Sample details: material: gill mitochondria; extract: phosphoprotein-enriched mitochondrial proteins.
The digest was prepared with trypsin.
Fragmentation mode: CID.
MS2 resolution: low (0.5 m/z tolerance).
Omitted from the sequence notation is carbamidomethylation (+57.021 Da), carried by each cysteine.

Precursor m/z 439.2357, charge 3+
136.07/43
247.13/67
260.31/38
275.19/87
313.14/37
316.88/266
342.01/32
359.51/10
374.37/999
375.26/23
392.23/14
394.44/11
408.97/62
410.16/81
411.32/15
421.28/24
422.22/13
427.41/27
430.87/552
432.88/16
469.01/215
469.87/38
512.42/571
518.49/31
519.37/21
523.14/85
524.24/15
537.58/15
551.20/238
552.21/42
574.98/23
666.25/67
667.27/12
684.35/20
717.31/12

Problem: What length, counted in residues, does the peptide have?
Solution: 10 amino acid residues.

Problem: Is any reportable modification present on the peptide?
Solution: Nope.

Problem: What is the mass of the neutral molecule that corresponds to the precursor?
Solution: It comes to 1314.685 Da, via (m/z − 1.00728) × 3.

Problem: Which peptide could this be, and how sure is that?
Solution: {"EYYLDIPFKK": 0.99}

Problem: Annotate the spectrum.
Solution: imm. Y (136.07), y4++ (260.31), y2 (275.19), y5++ (316.88), y6++ (374.37), y7++ (430.87), y8++ (512.42), b4-H2O (551.20), b4-H2O 13C (552.21), b5-H2O (666.25), b5-H2O 13C (667.27), b5 (684.35)